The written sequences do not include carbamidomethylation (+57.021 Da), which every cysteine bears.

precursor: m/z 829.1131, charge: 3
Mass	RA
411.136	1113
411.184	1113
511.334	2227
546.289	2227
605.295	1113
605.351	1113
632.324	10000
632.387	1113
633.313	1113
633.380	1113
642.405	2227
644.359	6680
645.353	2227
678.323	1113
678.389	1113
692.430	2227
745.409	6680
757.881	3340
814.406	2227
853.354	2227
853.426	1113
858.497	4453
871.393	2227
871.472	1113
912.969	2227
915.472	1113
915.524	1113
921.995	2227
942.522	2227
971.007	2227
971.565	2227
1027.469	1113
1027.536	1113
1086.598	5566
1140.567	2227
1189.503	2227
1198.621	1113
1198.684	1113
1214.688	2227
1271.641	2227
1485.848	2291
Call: SKLLSDPMGAGTLQDLILSEAPTK
Estimated probability: 0.90
Elemental formula: C108H185N27O37S | Monoisotopic mass: 2484.3145 Da | Matched intensity: 52% | Backbone bonds with an ion: 8 of 23 | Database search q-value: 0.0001 | Neutral mass: 2484.317 Da
Marked peaks: 632.324 is y6, 745.409 is y7, 858.497 is y8, 971.565 is y9, 1086.598 is y10, 644.359 is b6, 1271.641 is b13, 757.881 is b15(2+), 814.406 is b16(2+), 971.007 is b19(2+), 912.969 is y18-NH3(2+), 1140.567 is b12-H2O

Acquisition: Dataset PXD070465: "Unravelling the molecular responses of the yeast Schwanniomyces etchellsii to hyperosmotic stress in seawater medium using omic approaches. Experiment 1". Cells lysed, protein cleaned on 1D SDS-PAGE gel, trypsin digestion; nanoLC C18, 45 min gradient, TripleTOF 6600plus in SWATH mode, spectral library from gel slices. The sample: organism: Schwanniomyces etchellsii; strain: CECT 11406; material: yeast cells. Protease for the digest: trypsin. The mass spectrometer used for acquisition was TripleTOF 6600+.